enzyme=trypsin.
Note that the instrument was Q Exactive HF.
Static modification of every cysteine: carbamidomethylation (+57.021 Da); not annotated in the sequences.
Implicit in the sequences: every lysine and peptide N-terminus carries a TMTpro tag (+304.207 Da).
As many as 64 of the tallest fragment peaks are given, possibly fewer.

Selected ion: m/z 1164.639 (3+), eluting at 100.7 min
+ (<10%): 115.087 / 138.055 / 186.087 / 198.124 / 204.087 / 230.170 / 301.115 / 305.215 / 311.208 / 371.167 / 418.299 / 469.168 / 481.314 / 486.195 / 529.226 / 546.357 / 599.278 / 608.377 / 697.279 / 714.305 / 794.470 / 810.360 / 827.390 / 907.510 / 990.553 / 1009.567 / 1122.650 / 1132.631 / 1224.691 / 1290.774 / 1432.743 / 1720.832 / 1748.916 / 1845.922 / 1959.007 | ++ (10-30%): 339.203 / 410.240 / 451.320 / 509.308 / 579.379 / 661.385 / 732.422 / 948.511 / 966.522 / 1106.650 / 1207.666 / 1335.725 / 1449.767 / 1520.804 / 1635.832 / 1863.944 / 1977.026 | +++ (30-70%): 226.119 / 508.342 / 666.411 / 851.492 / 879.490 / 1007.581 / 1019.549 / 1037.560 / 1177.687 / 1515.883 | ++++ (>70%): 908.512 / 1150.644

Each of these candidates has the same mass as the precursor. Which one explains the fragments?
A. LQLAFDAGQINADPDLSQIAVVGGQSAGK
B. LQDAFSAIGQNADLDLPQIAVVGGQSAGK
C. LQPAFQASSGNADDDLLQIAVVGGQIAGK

It is B, LQDAFSAIGQNADLDLPQIAVVGGQSAGK. Counting the matched b and y ions gives 13 for A, 28 for B and 5 for C.

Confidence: firm, 99%
Labelled peaks: 908.512 is y7; 1150.644 is b8; 1037.560 is b7; 1007.581 is y8; 1515.883 is y13; 226.119 is internal PQ; 879.490 is b5; 1177.687 is y10; 508.342 is y2; 851.492 is y6; 666.411 is y4; 1019.549 is b7-H2O; 1520.804 is b12; 339.203 is internal LPQ; 966.522 is b6; 1106.650 is y9; 1863.944 is b15; 579.379 is y3; 410.240 is internal PQIA; 1977.026 is b16; 732.422 is b4; 661.385 is b3; 1335.725 is b10; 1207.666 is b9; 509.308 is internal PQIAV; 1449.767 is b11; 948.511 is b6-H2O; 451.320 is y1; 1635.832 is b13; 794.470 is y5; 418.299 is b1; 1290.774 is y11; 1748.916 is b14; 1959.007 is b16-H2O; 1845.922 is b15-H2O; 546.357 is b2; 186.087 is internal GQ; 608.377 is internal PQIAVV; 1009.567 is a7; 1122.650 is a8; 198.124 is internal PQ-CO; 990.553 is y8-NH3; 305.215 is cleaved tag; 371.167 is internal GQNA; 1432.743 is b11-NH3; 301.115 is internal NAD; 1132.631 is b8-H2O